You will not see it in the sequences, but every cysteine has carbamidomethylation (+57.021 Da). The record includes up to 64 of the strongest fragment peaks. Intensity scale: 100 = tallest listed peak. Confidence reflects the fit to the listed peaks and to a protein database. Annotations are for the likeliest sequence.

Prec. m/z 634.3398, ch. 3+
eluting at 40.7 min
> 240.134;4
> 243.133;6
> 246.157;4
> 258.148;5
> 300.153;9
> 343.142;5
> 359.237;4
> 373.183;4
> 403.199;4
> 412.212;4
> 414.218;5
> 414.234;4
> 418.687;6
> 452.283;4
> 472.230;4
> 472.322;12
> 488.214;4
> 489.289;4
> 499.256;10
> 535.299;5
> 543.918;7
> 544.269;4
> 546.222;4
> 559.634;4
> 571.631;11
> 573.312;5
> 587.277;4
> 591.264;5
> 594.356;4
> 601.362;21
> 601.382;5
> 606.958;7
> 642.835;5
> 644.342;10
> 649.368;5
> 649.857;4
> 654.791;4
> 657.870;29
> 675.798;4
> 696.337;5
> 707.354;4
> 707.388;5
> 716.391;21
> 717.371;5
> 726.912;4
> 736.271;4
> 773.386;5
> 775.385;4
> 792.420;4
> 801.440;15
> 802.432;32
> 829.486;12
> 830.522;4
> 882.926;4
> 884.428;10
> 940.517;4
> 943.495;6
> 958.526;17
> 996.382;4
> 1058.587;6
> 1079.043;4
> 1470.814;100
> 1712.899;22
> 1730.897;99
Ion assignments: 246.157 y2 +AR, 359.237 y3 +L, 472.322 y4 +L, 601.362 y5 +E, 716.391 y6 +D, 829.486 y7 +L, 958.526 y8 +E, 657.870 y11^2+ +EKV, 707.388 y12^2+ +V, 1470.814 y13 +G, 801.440 y14^2+ +M, 1730.897 y15 +E, 300.153 b3 +AVE, 488.214 b5 +MG, 587.277 b6 +V, 943.495 b9 +EKV, 940.517 y8-H2O, 726.912 y13-H2O^2+, 792.420 y14-H2O^2+, 1712.899 y15-H2O, 243.133 internal-EL, 414.234 internal-GVEK
What it could be:
1. AVEMGVEKVELDELLAR: confident, 99%
Formula: C82H141N21O28S
Precursor error: +0.0 ppm
Protein: D-3-phosphoglycerate dehydrogenase (CCNA_03322, A0A0H3CCT7)
Neutral mass: 1899.998 Da
Order not shown by the fragments: A1-V2, E7-V9, A16-R17

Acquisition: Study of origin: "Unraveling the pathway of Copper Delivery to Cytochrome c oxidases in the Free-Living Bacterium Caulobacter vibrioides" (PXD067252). Species sampled: Caulobacter vibrioides NA1000. Sample conditions: strain: NA1000; material: whole cells. Digestion was done with trypsin. Analysis was carried out on timsTOF Pro.